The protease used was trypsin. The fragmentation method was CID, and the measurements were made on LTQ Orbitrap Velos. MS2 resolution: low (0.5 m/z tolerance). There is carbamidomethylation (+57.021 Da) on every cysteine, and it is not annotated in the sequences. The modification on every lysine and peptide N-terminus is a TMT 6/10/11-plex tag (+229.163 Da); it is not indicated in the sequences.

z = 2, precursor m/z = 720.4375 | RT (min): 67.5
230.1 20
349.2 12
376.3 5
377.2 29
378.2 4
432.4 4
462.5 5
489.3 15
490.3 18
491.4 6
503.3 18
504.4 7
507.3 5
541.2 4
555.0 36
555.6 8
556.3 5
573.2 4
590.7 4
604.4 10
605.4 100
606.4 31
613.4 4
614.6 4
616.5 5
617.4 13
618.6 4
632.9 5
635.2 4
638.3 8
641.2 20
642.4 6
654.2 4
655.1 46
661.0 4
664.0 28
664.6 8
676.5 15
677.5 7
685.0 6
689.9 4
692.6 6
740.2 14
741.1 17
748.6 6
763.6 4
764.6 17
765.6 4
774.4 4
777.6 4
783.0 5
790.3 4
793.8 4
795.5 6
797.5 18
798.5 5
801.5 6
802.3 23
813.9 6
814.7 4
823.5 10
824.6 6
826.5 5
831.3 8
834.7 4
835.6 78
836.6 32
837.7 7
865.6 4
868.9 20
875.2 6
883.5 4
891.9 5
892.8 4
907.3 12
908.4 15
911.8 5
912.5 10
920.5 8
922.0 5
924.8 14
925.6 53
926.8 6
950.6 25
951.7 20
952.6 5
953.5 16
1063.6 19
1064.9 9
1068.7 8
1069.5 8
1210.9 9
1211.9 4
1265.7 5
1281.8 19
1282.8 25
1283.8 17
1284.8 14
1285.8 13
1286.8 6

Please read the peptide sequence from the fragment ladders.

Precursor m/z 720.4375, charge 2+, neutral mass 1438.860 Da.

The y series goes from the C-terminus, and its starting value is water plus a proton (19.018):
y2 489.3: +470.3 = a gap that fits K(+229.16) + L/I (order open)
y3 617.4: +128.1 = Q
y4 764.6: +147.2 = F
y5 835.6: +71.0 = A
y6 950.6: +115.0 = D
y7 1063.6: +113.0 = L/I
Last y ion to MH+: 376.3 = F with the terminal +229.16

The b series is read from the N-terminus and starts from a proton (1.007):
b1 377.2: +376.2 = F with the terminal +229.16
b2 490.3: +113.1 = L/I
b3 605.4: +115.1 = D
b4 676.5: +71.1 = A
b5 823.5: +147.0 = F
From the last b ion to the whole peptide (MH+, less water): 598.4 = an open gap

So far the sequence reads FLDAFQ[470.3 Da], with masses in place of the unread parts. I and L are not distinguished.

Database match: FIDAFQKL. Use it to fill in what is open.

470.3: K(tmt)L, 470.342 by calculation
Total: 1438.859 Da calculated, 1438.860 Da from the precursor.

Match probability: 99%
Fragment annotation: [(605.4, "b3"), (835.6, "y5"), (655.1, "b7^2"), (836.6, "y5 isotope"), (606.4, "b3 isotope"), (377.2, "b1"), (950.6, "y6"), (1063.6, "y7"), (490.3, "b2"), (764.6, "y4"), (676.5, "b4"), (489.3, "y2"), (617.4, "y3"), (349.2, "a1"), (823.5, "b5"), (677.5, "b4 isotope"), (795.5, "a5"), (491.4, "b2 isotope"), (824.6, "b5 isotope"), (765.6, "y4 isotope"), (618.6, "y3 isotope"), (378.2, "b1 isotope")]